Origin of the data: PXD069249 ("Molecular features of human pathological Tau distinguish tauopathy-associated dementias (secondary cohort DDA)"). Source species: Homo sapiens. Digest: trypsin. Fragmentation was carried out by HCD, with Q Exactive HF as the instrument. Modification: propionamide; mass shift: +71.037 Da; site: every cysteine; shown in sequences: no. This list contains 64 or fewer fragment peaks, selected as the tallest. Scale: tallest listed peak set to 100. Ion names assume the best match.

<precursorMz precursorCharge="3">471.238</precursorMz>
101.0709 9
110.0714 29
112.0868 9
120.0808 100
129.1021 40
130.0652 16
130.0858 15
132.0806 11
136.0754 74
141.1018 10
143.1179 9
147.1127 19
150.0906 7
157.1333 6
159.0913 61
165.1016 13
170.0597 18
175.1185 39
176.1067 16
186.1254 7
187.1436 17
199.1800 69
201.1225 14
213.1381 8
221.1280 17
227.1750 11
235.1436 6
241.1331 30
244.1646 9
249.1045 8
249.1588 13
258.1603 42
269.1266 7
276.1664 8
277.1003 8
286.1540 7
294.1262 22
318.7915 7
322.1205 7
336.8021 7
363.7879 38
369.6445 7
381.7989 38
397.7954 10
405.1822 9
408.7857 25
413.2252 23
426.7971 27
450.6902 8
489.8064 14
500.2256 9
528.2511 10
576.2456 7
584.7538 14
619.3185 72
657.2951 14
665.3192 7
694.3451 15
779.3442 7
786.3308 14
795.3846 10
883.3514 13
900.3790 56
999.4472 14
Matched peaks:
y1 175.1185
y2 276.1664
y3 413.2252
y4 528.2511
y5 657.2951
y6 786.3308
y7 900.3790
y7++ 450.6902
y8 999.4472
y8++ 500.2256
b2 227.1750
y7-NH3 883.3514
y9-NH3++ 584.7538
a2 199.1800
imm. H 110.0714
imm. R-NH3 112.0868
imm. W 159.0913
Candidate: LIWVNEEDHTR
Match confidence: near certain
Molecular formula: C62H94N18O20; Matched intensity: 31%; Backbone bonds with an ion: 9 of 10; Protein match: Creatine kinase U-type, mitochondrial (CKMT1A, P12532); Position in protein: 259-269; Taxon: Homo sapiens; Neutral mass: 1410.692 Da; Order not shown by the fragments: none